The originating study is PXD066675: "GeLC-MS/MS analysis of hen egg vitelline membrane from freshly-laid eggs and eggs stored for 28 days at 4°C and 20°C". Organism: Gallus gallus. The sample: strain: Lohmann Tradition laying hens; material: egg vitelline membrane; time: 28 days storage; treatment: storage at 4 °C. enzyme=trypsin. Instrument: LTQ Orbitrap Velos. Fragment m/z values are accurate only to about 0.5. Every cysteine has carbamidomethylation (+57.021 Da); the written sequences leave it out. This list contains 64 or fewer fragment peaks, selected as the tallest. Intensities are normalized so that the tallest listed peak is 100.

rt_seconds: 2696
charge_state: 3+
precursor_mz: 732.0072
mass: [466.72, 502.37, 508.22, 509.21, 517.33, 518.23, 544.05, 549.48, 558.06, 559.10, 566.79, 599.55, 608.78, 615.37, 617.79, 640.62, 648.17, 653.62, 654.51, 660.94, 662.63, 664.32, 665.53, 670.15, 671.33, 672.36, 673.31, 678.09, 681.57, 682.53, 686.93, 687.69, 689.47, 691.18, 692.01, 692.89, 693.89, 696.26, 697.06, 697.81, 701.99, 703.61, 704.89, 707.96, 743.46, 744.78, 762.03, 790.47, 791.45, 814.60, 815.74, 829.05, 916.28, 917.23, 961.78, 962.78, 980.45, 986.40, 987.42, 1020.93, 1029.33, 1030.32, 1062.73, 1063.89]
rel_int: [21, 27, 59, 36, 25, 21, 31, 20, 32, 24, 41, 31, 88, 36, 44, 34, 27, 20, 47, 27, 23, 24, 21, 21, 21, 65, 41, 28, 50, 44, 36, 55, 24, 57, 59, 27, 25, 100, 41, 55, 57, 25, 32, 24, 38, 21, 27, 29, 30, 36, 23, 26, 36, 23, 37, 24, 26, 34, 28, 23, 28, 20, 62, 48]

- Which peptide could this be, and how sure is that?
  HSSLNAAHNTVTFAAGLHECG
Assignment confidence: 0.99

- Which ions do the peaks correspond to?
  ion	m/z
y4	502.37
y5	615.37
y6	672.36
y7	743.46
y8	814.60
y9	961.78
y10	1062.73
y20 2+	1029.33
b7	681.57
b10 2+	517.33
b12 2+	617.79
b13 2+	691.18
b15 2+	762.03
b19 2+	980.45
b16 2+ or a8	790.47
y8 M+1	815.74
y9 M+1	962.78
y10 M+1	1063.89

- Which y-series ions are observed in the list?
  y4, y5, y6, y7, y8, y9, y10 and y20.

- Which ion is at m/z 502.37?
  m/z 502.37 = y4; the last 4 residues (HECG), charge 1+.

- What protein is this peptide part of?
  Zona pellucida sperm-binding protein 3 (ZP3, P79762), residues 92 to 112.

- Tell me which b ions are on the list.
  b7, b10, b12, b13, b15 and b19.